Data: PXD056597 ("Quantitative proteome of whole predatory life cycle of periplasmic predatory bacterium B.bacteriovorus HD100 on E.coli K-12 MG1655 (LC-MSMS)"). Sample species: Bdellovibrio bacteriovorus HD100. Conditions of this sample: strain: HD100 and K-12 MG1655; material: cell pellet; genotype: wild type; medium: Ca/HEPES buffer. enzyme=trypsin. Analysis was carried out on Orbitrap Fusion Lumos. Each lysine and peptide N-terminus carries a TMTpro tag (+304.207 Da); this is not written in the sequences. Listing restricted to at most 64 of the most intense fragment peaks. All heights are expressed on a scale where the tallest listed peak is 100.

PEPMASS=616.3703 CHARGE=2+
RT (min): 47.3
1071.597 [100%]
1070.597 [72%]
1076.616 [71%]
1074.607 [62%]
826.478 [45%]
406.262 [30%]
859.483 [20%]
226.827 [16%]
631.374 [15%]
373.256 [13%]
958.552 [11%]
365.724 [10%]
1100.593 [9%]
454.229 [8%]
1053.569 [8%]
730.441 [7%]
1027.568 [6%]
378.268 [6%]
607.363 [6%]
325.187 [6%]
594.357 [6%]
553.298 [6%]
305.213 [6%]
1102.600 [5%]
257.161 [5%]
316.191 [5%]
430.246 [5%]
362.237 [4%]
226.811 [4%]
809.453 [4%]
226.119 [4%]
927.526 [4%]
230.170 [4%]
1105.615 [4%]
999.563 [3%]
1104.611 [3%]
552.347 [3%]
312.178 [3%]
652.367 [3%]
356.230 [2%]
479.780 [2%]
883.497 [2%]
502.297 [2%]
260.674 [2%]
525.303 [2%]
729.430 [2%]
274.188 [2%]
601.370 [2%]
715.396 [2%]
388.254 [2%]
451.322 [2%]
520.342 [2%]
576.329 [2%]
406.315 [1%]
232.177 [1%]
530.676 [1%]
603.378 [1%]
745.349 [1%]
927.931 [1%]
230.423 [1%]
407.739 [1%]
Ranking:
1. TPQVEVVR (prob. 99%)
Modified residues: only the fixed ones; Calculated monoisotopic mass: 1230.7257 Da; Precursor error: +0.3 ppm; Matched intensity: 32%; Bonds covered: 6 of 7; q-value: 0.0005; From protein: Outer membrane protein beta-barrel domain-containing protein (Bd0486, Q6MQI0); Protein positions: 111-118; Measured neutral mass: 1230.726 Da
Fragment matches:
826.48,y7
406.26,b1
859.48,b5
631.37,b3
373.26,y3
958.55,b6
454.23,int PQVE
730.44,b4
378.27,a1
607.36,precursor-H2O++
325.19,int PQV
553.30,int PQVEV
305.21,cleaved tag
257.16,y2-NH3
809.45,y7-NH3
652.37,int PQVEVV
356.23,y3-NH3
502.30,y4
729.43,y6
274.19,y2
601.37,y5
603.38,a3